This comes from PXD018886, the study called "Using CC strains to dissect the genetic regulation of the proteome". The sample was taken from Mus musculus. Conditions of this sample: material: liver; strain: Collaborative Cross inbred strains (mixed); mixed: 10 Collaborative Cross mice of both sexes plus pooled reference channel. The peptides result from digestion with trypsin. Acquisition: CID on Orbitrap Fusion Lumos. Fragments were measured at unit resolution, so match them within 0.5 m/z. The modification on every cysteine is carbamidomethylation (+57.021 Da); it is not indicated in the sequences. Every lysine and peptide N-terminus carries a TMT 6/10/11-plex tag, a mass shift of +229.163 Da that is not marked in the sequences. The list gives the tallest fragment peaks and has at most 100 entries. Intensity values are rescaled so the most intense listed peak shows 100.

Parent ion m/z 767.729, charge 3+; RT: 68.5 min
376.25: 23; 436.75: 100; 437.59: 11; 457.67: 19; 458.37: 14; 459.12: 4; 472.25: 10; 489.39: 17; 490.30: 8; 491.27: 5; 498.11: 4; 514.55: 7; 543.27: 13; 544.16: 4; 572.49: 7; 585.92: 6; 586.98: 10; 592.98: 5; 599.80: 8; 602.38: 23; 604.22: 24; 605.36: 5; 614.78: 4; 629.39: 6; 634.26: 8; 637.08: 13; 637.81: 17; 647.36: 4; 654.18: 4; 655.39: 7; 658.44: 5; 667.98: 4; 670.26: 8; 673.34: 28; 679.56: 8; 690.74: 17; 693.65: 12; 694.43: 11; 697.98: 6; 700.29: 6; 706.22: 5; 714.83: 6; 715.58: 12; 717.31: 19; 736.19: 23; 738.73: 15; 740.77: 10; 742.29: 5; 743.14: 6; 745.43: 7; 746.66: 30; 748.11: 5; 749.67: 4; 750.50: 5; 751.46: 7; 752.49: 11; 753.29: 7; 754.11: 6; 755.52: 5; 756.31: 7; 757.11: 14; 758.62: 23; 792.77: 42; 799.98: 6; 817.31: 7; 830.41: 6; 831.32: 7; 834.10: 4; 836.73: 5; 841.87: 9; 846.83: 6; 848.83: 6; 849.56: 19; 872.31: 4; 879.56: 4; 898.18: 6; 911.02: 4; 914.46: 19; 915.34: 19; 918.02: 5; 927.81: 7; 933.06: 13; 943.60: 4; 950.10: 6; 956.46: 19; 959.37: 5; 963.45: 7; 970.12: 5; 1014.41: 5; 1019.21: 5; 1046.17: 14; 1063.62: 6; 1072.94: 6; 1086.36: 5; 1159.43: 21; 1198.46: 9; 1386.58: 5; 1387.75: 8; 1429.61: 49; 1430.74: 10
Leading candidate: M[+15.9949]DYPEM[+15.9949]GICIIINNK, 0.90
PTMs: oxidation on M1 and oxidation on M6
Molecular formula: C94[13C]8H167N21[15N]2O30S3
Bonds covered: 9 of 14
Protein's organism: Mus musculus
What each peak is:
376.25 → y1
604.22 → y3
717.31 → y4
830.41 → y5
943.60 → y6
637.81 → y9(2+)
655.39 → b3
543.27 → b7(2+)
1198.46 → b8
679.56 → b9(2+)
736.19 → b10(2+)
792.77 → b11(2+)
849.56 → b12(2+)
472.25 → y2-H2O or y6(2+)
605.36 → y3 13C